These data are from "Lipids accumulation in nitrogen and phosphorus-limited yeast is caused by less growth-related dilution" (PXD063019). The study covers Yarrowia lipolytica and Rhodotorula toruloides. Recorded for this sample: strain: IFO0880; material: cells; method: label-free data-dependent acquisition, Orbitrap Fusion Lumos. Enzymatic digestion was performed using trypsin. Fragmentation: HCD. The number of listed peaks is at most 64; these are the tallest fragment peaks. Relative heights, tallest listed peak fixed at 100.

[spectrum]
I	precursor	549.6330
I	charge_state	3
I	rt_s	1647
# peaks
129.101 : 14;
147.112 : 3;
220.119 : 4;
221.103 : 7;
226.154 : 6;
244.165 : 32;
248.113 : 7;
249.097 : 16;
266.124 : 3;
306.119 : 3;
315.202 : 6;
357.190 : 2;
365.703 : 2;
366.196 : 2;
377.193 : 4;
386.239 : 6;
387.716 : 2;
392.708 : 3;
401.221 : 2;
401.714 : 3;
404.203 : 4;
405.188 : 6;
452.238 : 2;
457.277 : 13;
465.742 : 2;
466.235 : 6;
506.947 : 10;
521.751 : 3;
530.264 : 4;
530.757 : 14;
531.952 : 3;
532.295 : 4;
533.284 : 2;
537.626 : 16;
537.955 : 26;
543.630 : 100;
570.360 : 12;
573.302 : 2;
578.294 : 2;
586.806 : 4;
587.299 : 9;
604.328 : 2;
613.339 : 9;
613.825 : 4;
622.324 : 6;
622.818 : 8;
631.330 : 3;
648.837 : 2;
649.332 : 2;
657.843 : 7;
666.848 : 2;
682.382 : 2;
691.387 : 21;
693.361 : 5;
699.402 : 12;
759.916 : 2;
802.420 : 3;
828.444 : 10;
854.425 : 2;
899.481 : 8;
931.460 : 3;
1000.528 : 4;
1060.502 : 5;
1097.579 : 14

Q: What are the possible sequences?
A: {"QHGVKPTAEELAAAPK": "99%"}

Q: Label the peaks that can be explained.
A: y1+ = 147.112 | y2+ = 244.165 | y3+ = 315.202 | y4+ = 386.239 | y5+ = 457.277 | y6+ = 570.360 | y7+ = 699.402 | y8+ = 828.444 | y9+ = 899.481 | y10+ = 1000.528 | y11+ = 1097.579 | y12++ = 613.339 | y14++ = 691.387 | y15++ = 759.916 | y15+++ = 506.947 | b2+ = 266.124 | b12++ = 631.330 | b13++ = 666.848 | y1-H2O+ = 129.101 | y2-H2O+ = 226.154 | b2-H2O+ = 248.113 | b2-NH3+ = 249.097 | b3-NH3+ = 306.119 | b4-H2O+ = 404.203 | b4-NH3+ = 405.188 | b5-H2O+ = 532.295 | b5-NH3+ = 533.284 | b7-H2O++ = 365.703 | b7-NH3++ = 366.196 | b8-NH3+ = 802.420 | b8-H2O++ = 401.221 | b8-NH3++ = 401.714 | b9-NH3+ = 931.460 | b9-H2O++ = 465.742 | b9-NH3++ = 466.235 | b10-NH3+ = 1060.502 | b10-H2O++ = 530.264 | b10-NH3++ = 530.757 | b11-H2O++ = 586.806 | b11-NH3++ = 587.299 | b12-H2O++ = 622.324 | b12-NH3++ = 622.818 | b13-H2O++ = 657.843 | b14-H2O++ = 693.361 | prec-H2O+++ = 543.630